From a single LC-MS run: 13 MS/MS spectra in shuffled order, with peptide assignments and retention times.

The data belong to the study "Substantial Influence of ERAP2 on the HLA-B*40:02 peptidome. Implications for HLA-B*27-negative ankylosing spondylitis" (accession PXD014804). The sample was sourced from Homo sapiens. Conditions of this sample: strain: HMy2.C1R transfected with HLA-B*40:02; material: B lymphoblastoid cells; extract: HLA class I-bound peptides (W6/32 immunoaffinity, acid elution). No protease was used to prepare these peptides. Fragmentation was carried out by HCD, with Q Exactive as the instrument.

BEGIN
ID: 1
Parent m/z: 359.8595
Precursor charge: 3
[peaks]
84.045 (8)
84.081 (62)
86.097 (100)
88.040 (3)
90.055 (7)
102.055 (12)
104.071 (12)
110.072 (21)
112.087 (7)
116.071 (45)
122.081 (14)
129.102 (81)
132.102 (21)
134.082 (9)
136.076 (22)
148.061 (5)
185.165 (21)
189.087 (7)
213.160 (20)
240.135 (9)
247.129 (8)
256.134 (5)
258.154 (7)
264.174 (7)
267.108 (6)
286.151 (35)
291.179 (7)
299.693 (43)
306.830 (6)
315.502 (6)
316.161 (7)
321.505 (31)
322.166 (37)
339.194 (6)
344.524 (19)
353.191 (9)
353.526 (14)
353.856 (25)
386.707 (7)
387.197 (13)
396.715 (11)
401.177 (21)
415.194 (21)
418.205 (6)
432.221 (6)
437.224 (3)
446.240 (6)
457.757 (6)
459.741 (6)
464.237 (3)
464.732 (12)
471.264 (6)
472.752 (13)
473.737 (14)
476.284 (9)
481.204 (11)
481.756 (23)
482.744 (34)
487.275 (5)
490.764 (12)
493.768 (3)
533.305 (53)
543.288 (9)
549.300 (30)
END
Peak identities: 132.102 -> y(1) +L, 549.300 -> y(5), 396.715 -> y(7) 2+ +DK, 286.151 -> b(2) +RE, 401.177 -> b(3) +D, 386.707 -> b(6) 2+ +KSR, 473.737 -> b(8) 2+ +SS, 256.134 -> b(4)-H2O 2+, 464.732 -> b(8)-H2O 2+, 258.154 -> a(2), 353.856 -> precursor-H2O 3+, 418.205 -> int. SRSS, 84.045 -> Imm-E-H2O, 84.081 -> Imm-K-NH3, 86.097 -> Imm-L/I, 88.040 -> Imm-D, 102.055 -> Imm-E, 112.087 -> Imm-R-NH3
First choice: REDKSRSSL (prob. 99%)
Eluted at 11.9 min

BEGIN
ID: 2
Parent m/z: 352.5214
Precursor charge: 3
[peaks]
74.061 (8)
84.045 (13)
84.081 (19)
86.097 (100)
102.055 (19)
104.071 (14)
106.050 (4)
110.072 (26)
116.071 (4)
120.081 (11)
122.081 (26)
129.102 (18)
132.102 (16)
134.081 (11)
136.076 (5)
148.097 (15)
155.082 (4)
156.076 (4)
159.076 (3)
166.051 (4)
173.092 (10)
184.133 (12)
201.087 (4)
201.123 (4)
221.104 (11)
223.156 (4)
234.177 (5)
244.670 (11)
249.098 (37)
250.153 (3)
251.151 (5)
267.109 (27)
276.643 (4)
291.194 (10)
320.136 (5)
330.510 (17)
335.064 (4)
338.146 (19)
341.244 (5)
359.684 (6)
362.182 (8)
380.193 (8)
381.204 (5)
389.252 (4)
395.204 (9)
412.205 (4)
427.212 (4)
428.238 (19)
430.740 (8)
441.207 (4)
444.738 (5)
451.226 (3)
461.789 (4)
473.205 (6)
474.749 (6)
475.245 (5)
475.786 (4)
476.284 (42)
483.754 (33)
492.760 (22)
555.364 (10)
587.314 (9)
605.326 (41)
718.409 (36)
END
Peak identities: 132.102 -> y(1) +L, 389.252 -> y(3) +RT, 476.284 -> y(4) +S, 605.326 -> y(5) +E, 718.409 -> y(6) +I, 428.238 -> y(7) 2+ +H, 492.760 -> y(8) 2+ +E, 201.087 -> b(2) +AE, 338.146 -> b(3) +H, 451.226 -> b(4) +I, 412.205 -> b(7) 2+ +ESR, 587.314 -> y(5)-H2O, 483.754 -> y(8)-H2O 2+, 320.136 -> b(3)-H2O, 173.092 -> a(2), 223.156 -> int. HI-CO, 249.098 -> int. EH-H2O, 251.151 -> int. HI, 267.109 -> int. EH, 362.182 -> int. EHI-H2O, 380.193 -> int. EHI, 74.061 -> Imm-T, 84.045 -> Imm-E-H2O, 86.097 -> Imm-L/I, 102.055 -> Imm-E, 110.072 -> Imm-H
First choice: AEHIESRTL (prob. 99%)
Eluted at 31.5 min

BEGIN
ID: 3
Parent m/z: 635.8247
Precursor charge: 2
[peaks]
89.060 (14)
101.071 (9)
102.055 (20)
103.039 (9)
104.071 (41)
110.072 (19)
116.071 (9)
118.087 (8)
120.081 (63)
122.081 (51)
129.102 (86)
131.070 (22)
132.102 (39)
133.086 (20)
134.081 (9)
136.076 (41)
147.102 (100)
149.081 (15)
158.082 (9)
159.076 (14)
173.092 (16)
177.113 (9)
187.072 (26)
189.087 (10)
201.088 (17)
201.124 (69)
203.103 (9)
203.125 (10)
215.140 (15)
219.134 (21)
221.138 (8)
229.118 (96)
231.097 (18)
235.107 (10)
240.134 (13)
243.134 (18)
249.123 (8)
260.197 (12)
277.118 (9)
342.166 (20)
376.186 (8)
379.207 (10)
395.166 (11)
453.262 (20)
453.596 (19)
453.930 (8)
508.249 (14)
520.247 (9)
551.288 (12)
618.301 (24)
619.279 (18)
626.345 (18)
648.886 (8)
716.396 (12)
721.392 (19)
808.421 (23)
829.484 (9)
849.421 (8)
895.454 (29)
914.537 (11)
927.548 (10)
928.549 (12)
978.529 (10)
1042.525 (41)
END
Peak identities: 132.102 -> y(1) +L, 219.134 -> y(2) +S, 551.288 -> y(5) +KGM[Oxidation], 721.392 -> y(7) +GL, 808.421 -> y(8) +S, 895.454 -> y(9) +S, 1042.525 -> y(10) +F, 229.118 -> b(2) +VE, 376.186 -> b(3) +F, 978.529 -> y(10)-CH4SO, 201.124 -> a(2), 102.055 -> Imm-E, 120.081 -> Imm-F
First choice: VEFSSGLKGM[Oxidation]SL (prob. 99%)
Eluted at 63.8 min

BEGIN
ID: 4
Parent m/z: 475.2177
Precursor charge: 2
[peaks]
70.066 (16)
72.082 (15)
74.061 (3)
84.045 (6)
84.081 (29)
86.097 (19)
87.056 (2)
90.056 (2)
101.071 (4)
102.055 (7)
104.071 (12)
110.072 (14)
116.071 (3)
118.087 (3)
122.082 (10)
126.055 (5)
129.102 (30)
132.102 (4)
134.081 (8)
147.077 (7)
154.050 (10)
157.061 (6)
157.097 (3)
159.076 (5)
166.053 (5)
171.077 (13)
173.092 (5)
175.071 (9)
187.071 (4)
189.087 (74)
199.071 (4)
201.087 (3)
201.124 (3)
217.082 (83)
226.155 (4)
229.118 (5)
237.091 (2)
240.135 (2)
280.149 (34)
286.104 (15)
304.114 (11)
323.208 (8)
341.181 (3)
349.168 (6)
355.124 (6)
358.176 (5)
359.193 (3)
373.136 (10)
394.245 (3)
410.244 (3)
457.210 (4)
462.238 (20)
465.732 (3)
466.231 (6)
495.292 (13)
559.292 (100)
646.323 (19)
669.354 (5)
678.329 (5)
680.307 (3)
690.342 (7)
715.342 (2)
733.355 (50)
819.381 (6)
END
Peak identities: 166.053 -> y(1) +M[Oxidation], 237.091 -> y(2) +A, 462.238 -> y(4) +PK, 559.292 -> y(5) +P, 280.149 -> y(5) 2+, 646.323 -> y(6) +S, 733.355 -> y(7) +S, 217.082 -> b(2) +SE, 304.114 -> b(3) +S, 173.092 -> y(2)-CH4SO, 495.292 -> y(5)-CH4SO, 669.354 -> y(7)-CH4SO, 715.342 -> y(7)-H2O, 358.176 -> y(7)-H2O 2+, 199.071 -> b(2)-H2O, 286.104 -> b(3)-H2O, 373.136 -> b(4)-H2O, 189.087 -> a(2), 147.077 -> int. SS-CO, 157.061 -> int. SS-H2O, 175.071 -> int. SS, 226.155 -> int. PK, 323.208 -> int. PPK, 394.245 -> int. PPKA, 70.066 -> Imm-P, 84.045 -> Imm-E-H2O, 84.081 -> Imm-K-NH3, 102.055 -> Imm-E
First choice: SESSPPKAM[Oxidation] (prob. 99%)
Eluted at 13.9 min

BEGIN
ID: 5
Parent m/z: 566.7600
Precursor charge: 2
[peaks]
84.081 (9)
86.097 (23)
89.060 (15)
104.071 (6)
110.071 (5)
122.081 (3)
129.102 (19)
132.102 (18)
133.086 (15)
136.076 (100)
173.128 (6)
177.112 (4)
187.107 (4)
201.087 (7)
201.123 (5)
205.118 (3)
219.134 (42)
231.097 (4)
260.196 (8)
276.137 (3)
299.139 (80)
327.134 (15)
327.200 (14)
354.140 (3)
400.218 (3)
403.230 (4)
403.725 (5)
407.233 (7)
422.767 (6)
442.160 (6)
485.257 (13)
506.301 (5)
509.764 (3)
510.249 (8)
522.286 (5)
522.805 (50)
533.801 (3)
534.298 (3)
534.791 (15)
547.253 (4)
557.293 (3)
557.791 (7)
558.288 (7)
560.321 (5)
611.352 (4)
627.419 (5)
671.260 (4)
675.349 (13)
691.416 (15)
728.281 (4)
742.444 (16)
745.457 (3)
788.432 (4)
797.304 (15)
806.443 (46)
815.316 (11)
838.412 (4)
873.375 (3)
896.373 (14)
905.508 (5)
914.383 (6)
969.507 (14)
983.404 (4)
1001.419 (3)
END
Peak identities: 132.102 -> y(1) +L, 219.134 -> y(2) +S, 354.140 -> b(3) +SEH, 671.260 -> b(6) +STE, 728.281 -> b(7) +G, 815.316 -> b(8) +S, 914.383 -> b(9) +V, 1001.419 -> b(10) +S, 201.123 -> y(2)-H2O, 797.304 -> b(8)-H2O, 896.373 -> b(9)-H2O, 983.404 -> b(10)-H2O, 86.097 -> Imm-L/I, 110.071 -> Imm-H
First choice: SEHSTEGSVSL (prob. 99%)
Eluted at 39.9 min

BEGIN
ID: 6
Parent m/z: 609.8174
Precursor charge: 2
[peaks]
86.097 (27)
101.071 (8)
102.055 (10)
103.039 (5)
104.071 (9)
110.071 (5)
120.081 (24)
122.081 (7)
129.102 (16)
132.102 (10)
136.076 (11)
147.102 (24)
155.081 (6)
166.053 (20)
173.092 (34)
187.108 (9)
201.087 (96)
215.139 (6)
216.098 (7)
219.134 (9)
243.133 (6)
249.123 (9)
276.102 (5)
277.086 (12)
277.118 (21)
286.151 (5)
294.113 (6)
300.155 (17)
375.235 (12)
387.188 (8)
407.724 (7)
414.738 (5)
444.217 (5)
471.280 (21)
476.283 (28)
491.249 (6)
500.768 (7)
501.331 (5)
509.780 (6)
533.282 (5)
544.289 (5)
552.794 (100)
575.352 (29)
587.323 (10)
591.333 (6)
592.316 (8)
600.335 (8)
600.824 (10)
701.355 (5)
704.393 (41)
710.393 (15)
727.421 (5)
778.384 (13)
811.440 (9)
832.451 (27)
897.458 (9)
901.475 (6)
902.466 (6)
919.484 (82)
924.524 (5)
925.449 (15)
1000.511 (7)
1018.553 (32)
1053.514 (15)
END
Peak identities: 132.102 -> y(1) +L, 219.134 -> y(2) +S, 375.235 -> y(3) +R, 476.283 -> y(4) +T, 575.352 -> y(5) +V, 704.393 -> y(6) +E, 832.451 -> y(7) +Q, 919.484 -> y(8) +S, 1018.553 -> y(9) +V, 509.780 -> y(9) 2+, 201.087 -> b(2) +AE, 300.155 -> b(3) +V, 387.188 -> b(4) +S, 1000.511 -> b(9), 407.724 -> y(7)-H2O 2+, 901.475 -> y(8)-H2O, 902.466 -> y(8)-NH3, 173.092 -> a(2), 187.108 -> int. VS, 216.098 -> int. SQ, 86.097 -> Imm-L/I, 101.071 -> Imm-Q, 102.055 -> Imm-E
First choice: AEVSQEVTRSL (prob. 99%)
Eluted at 53.9 min

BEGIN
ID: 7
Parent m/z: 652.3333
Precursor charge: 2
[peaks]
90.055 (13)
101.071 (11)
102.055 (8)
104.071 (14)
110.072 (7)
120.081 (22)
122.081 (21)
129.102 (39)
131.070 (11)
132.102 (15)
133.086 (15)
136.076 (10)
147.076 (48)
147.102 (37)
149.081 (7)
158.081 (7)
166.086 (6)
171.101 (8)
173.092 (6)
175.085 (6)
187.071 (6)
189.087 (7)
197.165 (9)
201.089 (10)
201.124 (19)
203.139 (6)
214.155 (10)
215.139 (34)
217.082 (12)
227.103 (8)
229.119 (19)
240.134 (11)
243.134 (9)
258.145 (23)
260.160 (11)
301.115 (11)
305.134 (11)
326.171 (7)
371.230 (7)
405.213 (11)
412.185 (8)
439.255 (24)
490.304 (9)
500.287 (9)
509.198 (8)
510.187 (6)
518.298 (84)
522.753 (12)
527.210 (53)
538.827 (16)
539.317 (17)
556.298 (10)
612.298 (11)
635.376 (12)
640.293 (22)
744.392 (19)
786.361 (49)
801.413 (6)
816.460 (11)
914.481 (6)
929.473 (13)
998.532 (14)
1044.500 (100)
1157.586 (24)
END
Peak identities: 90.055 -> y(1) +A, 147.076 -> y(2) +G, 260.160 -> y(3) +I, 786.361 -> y(8), 258.145 -> b(2) +KE, 405.213 -> b(3) +F, 518.298 -> b(4) +L, 744.392 -> b(6) +PE, 801.413 -> b(7) +G, 929.473 -> b(8) +Q, 1044.500 -> b(9) +D, 522.753 -> b(9) 2+, 1157.586 -> b(10) +I, 240.134 -> b(2)-H2O, 500.287 -> b(4)-H2O, 490.304 -> a(4), 187.071 -> int. EG, 201.124 -> int. DI-CO, 227.103 -> int. PE, 229.119 -> int. DI, 301.115 -> int. GQD, 412.185 -> int. PEGQ, 527.210 -> int. PEGQD, 640.293 -> int. PEGQDI, 101.071 -> Imm-Q, 102.055 -> Imm-E, 120.081 -> Imm-F
First choice: KEFLPEGQDIGA (prob. 99%)
Eluted at 62.0 min

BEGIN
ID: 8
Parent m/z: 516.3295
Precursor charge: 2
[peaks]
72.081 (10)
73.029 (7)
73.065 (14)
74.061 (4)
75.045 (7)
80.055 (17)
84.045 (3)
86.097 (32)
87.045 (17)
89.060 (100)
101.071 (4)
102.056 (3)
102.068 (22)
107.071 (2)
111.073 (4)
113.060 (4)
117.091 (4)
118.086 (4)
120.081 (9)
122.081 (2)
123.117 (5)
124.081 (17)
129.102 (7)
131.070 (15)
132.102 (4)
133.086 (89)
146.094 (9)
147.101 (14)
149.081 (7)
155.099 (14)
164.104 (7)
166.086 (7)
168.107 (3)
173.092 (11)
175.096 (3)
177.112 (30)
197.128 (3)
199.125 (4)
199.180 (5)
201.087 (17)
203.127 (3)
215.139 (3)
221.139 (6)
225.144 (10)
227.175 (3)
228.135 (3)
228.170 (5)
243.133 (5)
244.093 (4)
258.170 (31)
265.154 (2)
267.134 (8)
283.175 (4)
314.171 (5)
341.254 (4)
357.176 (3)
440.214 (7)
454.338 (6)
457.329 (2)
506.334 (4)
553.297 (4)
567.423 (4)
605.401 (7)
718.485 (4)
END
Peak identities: 118.086 -> y(1) +V, 265.154 -> y(2) +F, 506.334 -> y(4) +KI, 605.401 -> y(5) +V, 718.485 -> y(6) +I, 201.087 -> b(2) +AE, 314.171 -> b(3) +I, 173.092 -> a(2), 72.081 -> Imm-V, 84.045 -> Imm-E-H2O, 86.097 -> Imm-L/I, 102.056 -> Imm-E, 120.081 -> Imm-F
First choice: AEIIVKIFV (prob. 99%)
Eluted at 96.0 min

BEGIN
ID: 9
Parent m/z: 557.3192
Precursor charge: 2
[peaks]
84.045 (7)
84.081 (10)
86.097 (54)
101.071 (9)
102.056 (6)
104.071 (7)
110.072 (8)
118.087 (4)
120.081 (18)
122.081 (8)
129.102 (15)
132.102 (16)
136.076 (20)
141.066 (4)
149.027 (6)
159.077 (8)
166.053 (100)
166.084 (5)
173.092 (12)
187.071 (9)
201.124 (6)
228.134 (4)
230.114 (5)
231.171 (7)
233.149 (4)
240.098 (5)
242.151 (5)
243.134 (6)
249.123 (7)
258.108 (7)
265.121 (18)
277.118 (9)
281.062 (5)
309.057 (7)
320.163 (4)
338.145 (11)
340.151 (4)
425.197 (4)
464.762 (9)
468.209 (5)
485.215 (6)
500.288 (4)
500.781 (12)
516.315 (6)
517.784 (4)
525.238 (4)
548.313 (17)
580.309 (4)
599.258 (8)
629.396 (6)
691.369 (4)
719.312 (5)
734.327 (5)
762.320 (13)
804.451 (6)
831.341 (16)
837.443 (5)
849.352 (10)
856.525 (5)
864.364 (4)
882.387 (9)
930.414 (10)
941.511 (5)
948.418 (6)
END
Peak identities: 132.102 -> y(1) +L, 516.315 -> y(4) +KQQ, 629.396 -> y(5) +L, 856.525 -> y(7) +VQ, 258.108 -> b(2) +QE, 242.151 -> y(2)-H2O, 243.134 -> y(2)-NH3, 240.098 -> b(2)-H2O, 340.151 -> b(3)-NH3, 468.209 -> b(4)-NH3, 580.309 -> b(5)-H2O, 837.443 -> b(7)-NH3, 101.071 -> a(1), 230.114 -> a(2), 548.313 -> precursor-H2O 2+, 84.045 -> Imm-E-H2O, 84.081 -> Imm-K-NH3, 86.097 -> Imm-L/I, 102.056 -> Imm-E
First choice: QEVQLKQQL (prob. 99%)
Eluted at 48.5 min

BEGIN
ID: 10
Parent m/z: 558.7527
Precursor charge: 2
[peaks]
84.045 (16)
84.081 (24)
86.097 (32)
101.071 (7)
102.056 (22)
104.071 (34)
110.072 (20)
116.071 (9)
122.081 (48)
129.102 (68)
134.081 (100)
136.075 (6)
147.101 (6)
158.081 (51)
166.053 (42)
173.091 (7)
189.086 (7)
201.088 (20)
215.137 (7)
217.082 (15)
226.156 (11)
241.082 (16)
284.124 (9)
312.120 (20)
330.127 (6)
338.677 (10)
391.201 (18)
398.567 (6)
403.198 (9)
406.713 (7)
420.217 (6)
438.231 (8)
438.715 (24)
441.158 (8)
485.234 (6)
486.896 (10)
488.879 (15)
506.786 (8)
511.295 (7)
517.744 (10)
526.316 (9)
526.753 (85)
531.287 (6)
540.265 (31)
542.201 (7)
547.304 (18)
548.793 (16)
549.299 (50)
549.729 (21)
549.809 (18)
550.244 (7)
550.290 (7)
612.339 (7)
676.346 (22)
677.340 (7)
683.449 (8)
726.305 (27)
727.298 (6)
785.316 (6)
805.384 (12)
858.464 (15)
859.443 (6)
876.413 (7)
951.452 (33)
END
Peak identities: 166.053 -> y(1) +M[Oxidation], 391.201 -> y(3) +PK, 547.304 -> y(4) +R, 676.346 -> y(5) +E, 338.677 -> y(5) 2+, 805.384 -> y(6) +E, 403.198 -> y(6) 2+, 876.413 -> y(7) +A, 438.715 -> y(7) 2+, 241.082 -> b(2) +[Gln->pyro-Glu]-QE, 312.120 -> b(3) +A, 441.158 -> b(4) +E, 726.305 -> b(6) +ER, 951.452 -> b(8) +PK, 84.045 -> a(1), 284.124 -> a(3), 526.753 -> precursor-CH4SO 2+, 550.244 -> precursor-NH3 2+, 330.127 -> int. EAE, 84.081 -> Imm-K-NH3, 101.071 -> Imm-Q, 102.056 -> Imm-E
First choice: [Gln->pyro-Glu]-QEAEERPKM[Oxidation] (prob. 99%)
Eluted at 22.2 min

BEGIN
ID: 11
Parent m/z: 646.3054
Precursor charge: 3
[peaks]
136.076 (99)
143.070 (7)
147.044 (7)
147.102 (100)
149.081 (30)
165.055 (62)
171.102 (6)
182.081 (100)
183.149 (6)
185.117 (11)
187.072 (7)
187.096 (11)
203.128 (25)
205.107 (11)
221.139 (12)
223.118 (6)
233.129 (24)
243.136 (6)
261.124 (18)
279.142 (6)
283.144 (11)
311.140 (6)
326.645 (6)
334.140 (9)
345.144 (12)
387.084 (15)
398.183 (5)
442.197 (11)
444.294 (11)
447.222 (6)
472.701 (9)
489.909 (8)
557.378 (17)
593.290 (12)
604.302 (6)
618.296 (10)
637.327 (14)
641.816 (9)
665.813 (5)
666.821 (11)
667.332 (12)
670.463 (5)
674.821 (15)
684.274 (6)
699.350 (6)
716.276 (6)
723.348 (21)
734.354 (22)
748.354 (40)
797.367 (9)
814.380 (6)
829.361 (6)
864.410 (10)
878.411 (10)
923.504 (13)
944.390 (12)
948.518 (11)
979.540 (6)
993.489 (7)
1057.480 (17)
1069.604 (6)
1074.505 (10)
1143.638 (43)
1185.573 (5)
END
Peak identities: 182.081 -> y(1) +Y, 345.144 -> y(2) +Y, 442.197 -> y(3) +P, 261.124 -> b(2) +YP, 398.183 -> b(3) +H, 716.276 -> b(6) +NGM[Oxidation], 829.361 -> b(7) +I, 944.390 -> b(8) +D, 472.701 -> b(8) 2+, 1057.480 -> b(9) +L, 1185.573 -> b(10) +K, 593.290 -> b(10) 2+, 674.821 -> b(11) 2+ +Y, 748.354 -> b(12) 2+ +F, 878.411 -> b(14) 2+ +PY, 665.813 -> b(11)-H2O 2+, 233.129 -> a(2), 136.076 -> Imm-Y
First choice: YPHNGM[Oxidation]IDLKYFPYY (prob. 99%)
Eluted at 85.2 min

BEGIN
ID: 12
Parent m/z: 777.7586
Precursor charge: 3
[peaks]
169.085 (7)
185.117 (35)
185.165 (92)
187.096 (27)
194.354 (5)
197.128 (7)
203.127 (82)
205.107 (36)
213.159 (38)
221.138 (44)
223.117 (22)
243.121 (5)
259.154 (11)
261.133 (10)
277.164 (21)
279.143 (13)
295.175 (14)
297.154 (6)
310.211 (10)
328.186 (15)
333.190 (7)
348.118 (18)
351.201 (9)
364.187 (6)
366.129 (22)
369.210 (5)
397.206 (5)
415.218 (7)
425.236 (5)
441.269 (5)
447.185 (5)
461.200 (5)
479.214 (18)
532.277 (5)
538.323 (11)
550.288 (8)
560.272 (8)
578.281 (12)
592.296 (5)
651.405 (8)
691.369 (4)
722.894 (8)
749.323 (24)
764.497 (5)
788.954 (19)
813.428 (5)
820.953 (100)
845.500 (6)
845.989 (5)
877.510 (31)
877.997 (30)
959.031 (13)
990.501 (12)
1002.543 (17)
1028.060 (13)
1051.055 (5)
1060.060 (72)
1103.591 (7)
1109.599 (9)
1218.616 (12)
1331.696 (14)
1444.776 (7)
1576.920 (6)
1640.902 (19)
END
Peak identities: 749.323 -> y(7), 990.501 -> y(9) +IK, 1103.591 -> y(10) +I, 1218.616 -> y(11) +D, 1331.696 -> y(12) +L, 1444.776 -> y(13) +I, 722.894 -> y(13) 2+, 1640.902 -> y(15) +PV, 820.953 -> y(15) 2+, 959.031 -> y(17) 2+ +YL, 1002.543 -> y(18) 2+ +S, 1060.060 -> y(19) 2+ +D, 1109.599 -> y(20) 2+ +V, 213.159 -> b(2) +IV, 328.186 -> b(3) +D, 415.218 -> b(4) +S, 578.281 -> b(5) +Y, 691.369 -> b(6) +L, 788.954 -> y(15)-CH4SO 2+, 1028.060 -> y(19)-CH4SO 2+, 1051.055 -> y(19)-H2O 2+, 397.206 -> b(4)-H2O, 560.272 -> b(5)-H2O, 185.165 -> a(2), 550.288 -> a(5), 197.128 -> int. PV, 310.211 -> int. LPV, 348.118 -> int. DSY-H2O, 364.187 -> int. SYL, 366.129 -> int. DSY, 441.269 -> int. VILD, 479.214 -> int. DSYL, 538.323 -> int. PVILD, 651.405 -> int. PVILDI
First choice: IVDSYLPVILDIIKGEM[Oxidation]SRPG (prob. 98%)
Eluted at 123.1 min

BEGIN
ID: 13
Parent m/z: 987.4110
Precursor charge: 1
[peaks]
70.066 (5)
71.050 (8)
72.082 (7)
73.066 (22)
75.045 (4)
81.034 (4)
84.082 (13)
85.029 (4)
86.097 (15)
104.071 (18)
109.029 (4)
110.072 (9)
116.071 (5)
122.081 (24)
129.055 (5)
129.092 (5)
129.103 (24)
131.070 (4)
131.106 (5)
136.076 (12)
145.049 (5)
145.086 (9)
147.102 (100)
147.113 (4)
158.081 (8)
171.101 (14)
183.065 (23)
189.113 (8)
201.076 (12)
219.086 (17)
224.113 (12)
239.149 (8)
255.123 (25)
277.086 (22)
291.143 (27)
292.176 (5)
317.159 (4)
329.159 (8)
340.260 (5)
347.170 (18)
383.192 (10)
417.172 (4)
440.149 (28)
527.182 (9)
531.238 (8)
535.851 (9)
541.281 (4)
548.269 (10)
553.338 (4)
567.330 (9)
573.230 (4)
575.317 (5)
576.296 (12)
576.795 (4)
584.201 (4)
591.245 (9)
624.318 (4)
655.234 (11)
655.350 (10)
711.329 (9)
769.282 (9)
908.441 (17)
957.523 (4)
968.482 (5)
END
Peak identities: 548.269 -> y(6), 711.329 -> y(7) +Y, 277.086 -> b(2) +M[Oxidation]E, 440.149 -> b(3) +Y, 527.182 -> b(4) +S, 584.201 -> b(5) +G, 655.234 -> b(6) +A, 769.282 -> b(7) +N, 531.238 -> y(6)-NH3, 591.245 -> b(6)-CH4SO, 86.097 -> Imm-L/I, 136.076 -> Imm-Y
First choice: M[Oxidation]EYSGANSI (prob. 99%)
Eluted at 44.1 min